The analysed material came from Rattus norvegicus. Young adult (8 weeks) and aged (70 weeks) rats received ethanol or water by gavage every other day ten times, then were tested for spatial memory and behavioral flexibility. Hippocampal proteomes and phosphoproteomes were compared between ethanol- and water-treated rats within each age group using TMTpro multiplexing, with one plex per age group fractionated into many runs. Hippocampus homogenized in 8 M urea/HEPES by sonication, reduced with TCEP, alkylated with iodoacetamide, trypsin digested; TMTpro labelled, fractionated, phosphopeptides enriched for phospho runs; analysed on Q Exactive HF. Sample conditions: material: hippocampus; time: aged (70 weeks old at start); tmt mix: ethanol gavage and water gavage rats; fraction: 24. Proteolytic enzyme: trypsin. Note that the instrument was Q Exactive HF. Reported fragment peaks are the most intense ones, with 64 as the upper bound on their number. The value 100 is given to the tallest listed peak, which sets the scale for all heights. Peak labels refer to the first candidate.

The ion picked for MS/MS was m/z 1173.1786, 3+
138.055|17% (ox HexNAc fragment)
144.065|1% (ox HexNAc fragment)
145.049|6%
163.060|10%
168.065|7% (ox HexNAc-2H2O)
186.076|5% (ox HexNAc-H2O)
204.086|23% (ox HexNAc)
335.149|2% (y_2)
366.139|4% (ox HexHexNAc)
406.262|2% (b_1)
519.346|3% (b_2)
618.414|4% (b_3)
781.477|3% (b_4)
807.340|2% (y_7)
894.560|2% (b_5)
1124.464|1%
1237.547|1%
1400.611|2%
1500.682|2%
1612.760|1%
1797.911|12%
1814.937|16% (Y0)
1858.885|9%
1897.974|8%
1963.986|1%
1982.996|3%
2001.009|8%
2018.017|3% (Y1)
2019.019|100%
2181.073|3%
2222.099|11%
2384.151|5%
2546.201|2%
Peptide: [TMTpro]-TIVYLN[Glycan:HexNAc2Hex8]GSAQEC[Carbamidomethyl]R
Certainty: fairly high
Modifications: a TMTpro tag on the N-terminus, an N-glycan of composition HexNAc2Hex8 on N6 and carbamidomethylation on C12; Chemical formula: C135[13C]7H234N22[15N]2O75S; Protein match: 5'-nucleotidase (Nt5e, P21588); Protein positions: 344-356; Protein's organism: Rattus norvegicus; Residues the ladder does not order: G7-E11, C12-R13